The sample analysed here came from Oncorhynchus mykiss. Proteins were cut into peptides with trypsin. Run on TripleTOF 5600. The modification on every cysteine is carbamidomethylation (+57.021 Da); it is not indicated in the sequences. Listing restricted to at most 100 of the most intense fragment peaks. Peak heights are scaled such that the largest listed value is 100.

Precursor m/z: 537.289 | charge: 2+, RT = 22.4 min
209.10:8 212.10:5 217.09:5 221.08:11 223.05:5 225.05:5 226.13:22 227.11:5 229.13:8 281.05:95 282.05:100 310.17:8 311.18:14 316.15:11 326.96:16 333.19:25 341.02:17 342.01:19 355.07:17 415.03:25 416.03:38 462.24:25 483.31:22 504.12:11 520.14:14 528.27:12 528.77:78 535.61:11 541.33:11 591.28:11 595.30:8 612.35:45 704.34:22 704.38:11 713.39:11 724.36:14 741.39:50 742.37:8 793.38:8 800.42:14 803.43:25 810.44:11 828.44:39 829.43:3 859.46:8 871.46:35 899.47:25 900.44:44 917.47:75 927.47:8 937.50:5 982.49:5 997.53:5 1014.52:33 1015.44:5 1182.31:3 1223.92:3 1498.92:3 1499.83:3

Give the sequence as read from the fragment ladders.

The neutral mass of the precursor (m/z 537.289, 2+) is 1072.563 Da.

y ladder as read from the C-terminus, with water plus a proton (19.018) as the base:
y ion 333.19: +314.17 = possibly K + W
y ion 462.24: +129.05 = E
y ion 591.28: +129.04 = E
y ion 803.43: +212.15 = possibly L/I + V
y ion 917.47: +114.04 = N
Subtracting the last y ion from MH+: 156.10 = R

b series, read from the N-terminus, starting from a proton (1.007):
b ion 483.31: +482.30 = an open gap
b ion 612.35: +129.04 = E
b ion 741.39: +129.04 = E
b ion 828.44: +87.05 = S
b ion 899.47: +71.03 = A
Remainder from the last b ion to MH+ minus water: 156.09 = R

Result: RN[gap 212.15]EESAR, incomplete where a mass is shown.

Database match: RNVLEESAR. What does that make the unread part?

212.15 Da is VL, whose residues add up to 212.152.
Its calculated mass is 1072.563 Da, and the precursor gives 1072.563.

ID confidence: 99%
Peak assignments:
  229.13 y(2)-NH3
  333.19 y(3)
  462.24 y(4)
  483.31 b(4)
  528.77 prec-NH3 2+
  591.28 y(5)
  612.35 b(5)
  724.36 b(6)-NH3
  741.39 b(6)
  803.43 y(7)
  828.44 b(7)
  899.47 b(8)
  900.44 y(8)-NH3
  917.47 y(8)